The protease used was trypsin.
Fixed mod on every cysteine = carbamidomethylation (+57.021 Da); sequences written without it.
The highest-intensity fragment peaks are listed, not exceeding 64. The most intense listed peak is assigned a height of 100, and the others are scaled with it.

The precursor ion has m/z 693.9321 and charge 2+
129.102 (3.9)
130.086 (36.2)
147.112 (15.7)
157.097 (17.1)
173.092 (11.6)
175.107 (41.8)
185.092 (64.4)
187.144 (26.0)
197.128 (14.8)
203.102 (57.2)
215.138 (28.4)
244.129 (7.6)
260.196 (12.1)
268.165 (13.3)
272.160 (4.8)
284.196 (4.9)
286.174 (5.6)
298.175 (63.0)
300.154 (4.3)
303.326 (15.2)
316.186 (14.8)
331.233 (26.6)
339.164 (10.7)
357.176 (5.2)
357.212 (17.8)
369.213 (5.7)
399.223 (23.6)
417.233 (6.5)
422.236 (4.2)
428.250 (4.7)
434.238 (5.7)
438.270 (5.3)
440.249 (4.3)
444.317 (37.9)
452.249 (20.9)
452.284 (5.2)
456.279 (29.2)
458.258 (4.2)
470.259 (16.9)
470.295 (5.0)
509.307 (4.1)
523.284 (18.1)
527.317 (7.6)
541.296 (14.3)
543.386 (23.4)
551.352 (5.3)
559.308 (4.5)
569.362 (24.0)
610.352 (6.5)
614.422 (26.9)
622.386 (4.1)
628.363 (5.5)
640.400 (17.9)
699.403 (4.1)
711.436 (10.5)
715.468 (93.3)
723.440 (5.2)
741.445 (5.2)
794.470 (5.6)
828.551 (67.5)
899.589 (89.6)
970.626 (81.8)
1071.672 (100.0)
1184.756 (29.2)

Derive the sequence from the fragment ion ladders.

The precursor at m/z 693.9321 with charge 2+ has a neutral mass of 1385.850 Da.

y ions in order from the C-terminus, measured from water plus a proton (19.018):
y1 147.112: +128.094 = K
y2 260.196: +113.084 = L/I
y3 331.233: +71.037 = A
y4 444.317: +113.084 = L/I
y5 543.386: +99.069 = V
y6 614.422: +71.036 = A
y7 715.468: +101.046 = T
y8 828.551: +113.083 = L/I
y9 899.589: +71.038 = A
y10 970.626: +71.037 = A
y11 1071.672: +101.046 = T
y12 1184.756: +113.084 = L/I
Interval from the last y ion to the full peptide (MH+): 202.10 = maybe T + T

b series, N-terminal residue first, counted from a proton (1.007):
b2 203.102: +202.095 = a gap that could be A + M, or T + T
b3 316.186: +113.084 = L/I
b4 417.233: +101.047 = T
b6 559.308: +142.075 = maybe A + A

Result: [202.095]LTAALTAVLALK, incomplete where a mass is shown. Mass does not tell L from I, so L stands for either.

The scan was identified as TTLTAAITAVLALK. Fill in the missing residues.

TT weighs 202.095, for the gap of 202.095.
Whole peptide: calculated 1385.849 Da, measured 1385.850.

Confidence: very high, 99%
What each peak is: 147.112 y1, 260.196 y2, 331.233 y3, 444.317 y4, 543.386 y5, 614.422 y6, 715.468 y7, 828.551 y8, 899.589 y9, 970.626 y10, 1071.672 y11, 1184.756 y12, 203.102 b2, 316.186 b3, 417.233 b4, 559.308 b6, 129.102 y1-H2O, 130.086 y1-NH3, 185.092 b2-H2O, 298.175 b3-H2O, 399.223 b4-H2O, 470.259 b5-H2O, 541.296 b6-H2O, 175.107 a2, 173.092 internal-TA, 187.144 internal-TL-CO, 197.128 internal-TL-H2O, 215.138 internal-TL, 244.129 internal-TAA, 268.165 internal-LTA-H2O, 272.160 internal-TAV, 284.196 internal-AVL, 286.174 internal-LTA, 357.212 internal-LTAA